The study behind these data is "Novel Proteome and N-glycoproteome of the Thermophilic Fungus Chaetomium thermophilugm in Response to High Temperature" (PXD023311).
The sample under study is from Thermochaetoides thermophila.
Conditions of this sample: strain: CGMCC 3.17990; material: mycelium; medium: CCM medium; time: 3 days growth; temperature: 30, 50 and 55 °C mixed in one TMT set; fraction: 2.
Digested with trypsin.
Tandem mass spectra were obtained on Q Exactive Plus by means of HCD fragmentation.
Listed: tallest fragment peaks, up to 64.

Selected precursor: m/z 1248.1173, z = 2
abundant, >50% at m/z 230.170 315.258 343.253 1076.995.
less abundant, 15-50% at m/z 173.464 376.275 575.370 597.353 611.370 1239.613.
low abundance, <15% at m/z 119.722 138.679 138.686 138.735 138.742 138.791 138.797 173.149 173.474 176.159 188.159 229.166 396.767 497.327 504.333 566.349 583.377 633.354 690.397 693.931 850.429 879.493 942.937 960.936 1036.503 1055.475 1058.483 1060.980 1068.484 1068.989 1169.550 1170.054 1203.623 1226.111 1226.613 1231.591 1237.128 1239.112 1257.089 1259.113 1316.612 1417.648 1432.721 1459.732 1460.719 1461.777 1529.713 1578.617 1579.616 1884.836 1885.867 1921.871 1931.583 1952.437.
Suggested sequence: [+229.1629]-IPGNPGNSITQEWC[+57.0215]DAQK[+229.1629], carrying a sodium ion in place of a proton (+21.982 Da) at an undetermined site 90%
From protein: Glucanase (CTHT_0031000, G0S477) | Organism: Chaetomium thermophilum
Annotation: 230.170: cleaved tag; 315.258: a1+; 343.253: b1+; 376.275: y1+; 497.327: b3+; 504.333: y2+; 575.370: y3+; 583.377: a4+; 611.370: b4+; 690.397: y4+; 850.429: y5+; 879.493: b7+; 942.937: y14++; 1036.503: y6+; 1068.484: y17-NH3++; 1068.989: y17-NH3++ 13C; 1076.995: y17++; 1239.112: precursor-H2O++; 1239.613: precursor-NH3++; 1459.732: b12+; 1529.713: y10+